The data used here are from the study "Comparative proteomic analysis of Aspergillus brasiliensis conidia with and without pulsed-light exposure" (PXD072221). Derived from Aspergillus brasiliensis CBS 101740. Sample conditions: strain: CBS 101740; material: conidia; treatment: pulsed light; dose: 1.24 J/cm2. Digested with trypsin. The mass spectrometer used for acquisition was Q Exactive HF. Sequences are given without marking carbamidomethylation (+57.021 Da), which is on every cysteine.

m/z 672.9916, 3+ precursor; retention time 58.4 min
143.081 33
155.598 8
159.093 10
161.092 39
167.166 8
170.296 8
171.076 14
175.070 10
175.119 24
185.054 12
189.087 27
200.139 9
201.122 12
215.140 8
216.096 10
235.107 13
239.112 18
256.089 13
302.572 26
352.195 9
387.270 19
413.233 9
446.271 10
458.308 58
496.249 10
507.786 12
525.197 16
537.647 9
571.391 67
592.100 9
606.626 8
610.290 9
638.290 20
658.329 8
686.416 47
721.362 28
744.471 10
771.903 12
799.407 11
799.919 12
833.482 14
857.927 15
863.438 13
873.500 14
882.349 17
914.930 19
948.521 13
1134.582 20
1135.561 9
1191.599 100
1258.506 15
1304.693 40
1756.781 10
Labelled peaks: 175.119: y1+, 387.270: y3+, 458.308: y4+, 571.391: y5+, 686.416: y6+, 833.482: y7+, 948.521: y8+, 1134.582: y10+, 1191.599: y11+, 1304.693: y12+, 721.362: y13++, 771.903: y14++, 857.927: y16++, 914.930: y17++, 189.087: b2+, 171.076: b2-H2O+, 161.092: a2+, 216.096: int. TN, 239.112: int. TH, 352.195: int. THL
Best candidate: STNGDTHLGGEDFDIALVR (99%)
Monoisotopic mass: 2015.9548 Da
Mass error: -0.9 ppm
Matched intensity: 60%
Bond coverage: 14 of 18
From protein: Iron-sulfur cluster biogenesis chaperone, mitochondrial (ASPBRDRAFT_43214, A0A1L9UJH7)
Location: 257-275
Protein's organism: Aspergillus brasiliensis
Observed mass: 2015.953 Da
Residues whose order the peaks leave open: S1-T2, G4-D5, G10-E11, L17-V18